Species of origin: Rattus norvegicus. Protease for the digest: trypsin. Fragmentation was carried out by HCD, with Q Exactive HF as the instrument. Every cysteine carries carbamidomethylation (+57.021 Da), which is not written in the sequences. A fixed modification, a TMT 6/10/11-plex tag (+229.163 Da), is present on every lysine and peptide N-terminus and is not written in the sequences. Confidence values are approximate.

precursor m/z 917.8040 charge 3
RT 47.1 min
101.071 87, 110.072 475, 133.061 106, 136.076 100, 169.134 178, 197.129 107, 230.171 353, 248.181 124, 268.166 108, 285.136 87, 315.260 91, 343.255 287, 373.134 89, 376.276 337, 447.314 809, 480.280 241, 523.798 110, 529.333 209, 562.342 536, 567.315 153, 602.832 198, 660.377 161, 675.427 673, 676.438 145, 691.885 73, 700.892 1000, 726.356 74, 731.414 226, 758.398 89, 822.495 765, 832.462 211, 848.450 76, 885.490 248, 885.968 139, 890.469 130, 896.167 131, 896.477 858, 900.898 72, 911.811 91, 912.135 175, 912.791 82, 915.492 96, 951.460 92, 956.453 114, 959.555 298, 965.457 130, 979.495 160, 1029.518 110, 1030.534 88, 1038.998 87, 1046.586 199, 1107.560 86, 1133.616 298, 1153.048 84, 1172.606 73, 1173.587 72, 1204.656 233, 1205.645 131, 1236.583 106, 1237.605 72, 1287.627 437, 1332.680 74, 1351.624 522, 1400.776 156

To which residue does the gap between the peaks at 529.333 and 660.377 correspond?
Spacing 131.044 -> methionine (M), residue mass 131.040.

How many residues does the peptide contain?
Its length is 20 residues.

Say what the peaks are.
101.071 → imm(Q)
110.072 → imm(H)
169.134 → int(PV-28)
197.129 → int(PV)
230.171 → intact tag
268.166 → int(PVA)
285.136 → int(HF)
315.260 → a1
343.255 → b1
373.134 → int(QED)
376.276 → y1
447.314 → y2
480.280 → y6(2+)
523.798 → y7(2+)
529.333 → b2
562.342 → y3
567.315 → y8(2+)
602.832 → y9(2+)
660.377 → b3
675.427 → y4
691.885 → y11-18(2+)
700.892 → y11(2+)
731.414 → b4
822.495 → y5
832.462 → b5
896.477 → precursor-64(3+)
912.135 → precursor-17(3+)
956.453 → b15-18(2+)
959.555 → y6
965.457 → b15(2+)
979.495 → b6
1038.998 → b16(2+)
1046.586 → y7
1107.560 → b7
1133.616 → y8
1153.048 → b18(2+)
1172.606 → b8-64
1204.656 → y9
1287.627 → b9-64
1351.624 → b9
1400.776 → y11

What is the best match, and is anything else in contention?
{"LWMATM[+15.9949]QEDPVASSHFIDAK": "confident, 99%"}

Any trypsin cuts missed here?
No site was missed.

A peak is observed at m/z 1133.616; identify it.
m/z 1133.616 is identified as y8, representing the last 8 residues (SSHFIDAK), charge 1+.

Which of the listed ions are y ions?
y1, y2, y3, y4, y5, y6, y7, y8, y9 and y11.